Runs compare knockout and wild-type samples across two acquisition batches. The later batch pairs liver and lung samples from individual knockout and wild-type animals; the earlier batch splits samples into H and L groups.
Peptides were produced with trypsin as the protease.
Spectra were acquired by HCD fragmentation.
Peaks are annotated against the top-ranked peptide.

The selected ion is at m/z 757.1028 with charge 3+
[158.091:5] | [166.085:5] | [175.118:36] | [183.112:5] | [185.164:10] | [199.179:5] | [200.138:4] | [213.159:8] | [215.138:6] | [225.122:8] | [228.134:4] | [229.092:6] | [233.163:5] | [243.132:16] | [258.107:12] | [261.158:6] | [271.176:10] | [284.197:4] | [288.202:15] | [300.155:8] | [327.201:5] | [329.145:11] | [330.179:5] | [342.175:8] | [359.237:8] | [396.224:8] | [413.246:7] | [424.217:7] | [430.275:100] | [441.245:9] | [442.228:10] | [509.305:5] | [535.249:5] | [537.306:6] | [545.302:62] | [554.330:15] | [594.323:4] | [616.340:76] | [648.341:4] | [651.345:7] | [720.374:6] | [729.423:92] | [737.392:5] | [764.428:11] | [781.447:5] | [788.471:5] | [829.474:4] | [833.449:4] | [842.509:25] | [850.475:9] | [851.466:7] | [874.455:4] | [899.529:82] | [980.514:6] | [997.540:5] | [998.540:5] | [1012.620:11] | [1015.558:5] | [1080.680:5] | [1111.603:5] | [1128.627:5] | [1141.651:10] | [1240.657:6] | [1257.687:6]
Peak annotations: 175.118 [y1 +R], 288.202 [y2 +I], 359.237 [y3 +A], 430.275 [y4 +A], 545.302 [y5 +D], 616.340 [y6 +A], 729.423 [y7 +I], 842.509 [y8 +I], 899.529 [y9 +G], 1012.620 [y10 +L], 1141.651 [y11 +E], 213.159 [b2 +IV], 327.201 [b3 +N], 441.245 [b4 +N], 554.330 [b5 +L], 781.447 [b8 +GGL], 1015.558 [b10 +SF], 1128.627 [b11 +L], 1257.687 [b12 +E], 158.091 [y1-NH3], 271.176 [y2-NH3], 413.246 [y4-NH3], 424.217 [b4-NH3], 537.306 [b5-NH3], 594.323 [b6-NH3], 651.345 [b7-NH3], 764.428 [b8-NH3], 850.475 [b9-H2O], 851.466 [b9-NH3], 997.540 [b10-H2O], 1111.603 [b11-NH3], 1240.657 [b12-NH3], 185.164 [a2], 200.138 [internal NL-CO], 215.138 [internal LE-CO], 225.122 [internal LE-H2O], 228.134 [internal NL], 229.092 [internal NN], 233.163 [internal FL-CO], 243.132 [internal LE], 258.107 [internal ADA], 261.158 [internal FL], 284.197 [internal LGI], 300.155 [internal ELG], 329.145 [internal ADAA], 342.175 [internal NNL], 998.540 [b10-H2O iso1]
Ranking:
#1 IVNNLGGLSFLELGIIADAAIR [0.99]
Mods: none; Chemical formula: C103H173N27O30; Theoretical neutral mass: 2268.2842 Da; Mass error: +1.1 ppm; Explained intensity: 90%; Cleavages seen: 17 of 21; Measured neutral mass: 2268.287 Da; Termini: one end was not made by the enzyme; Order taken from the database: I1-V2, G6-L8, S9-F10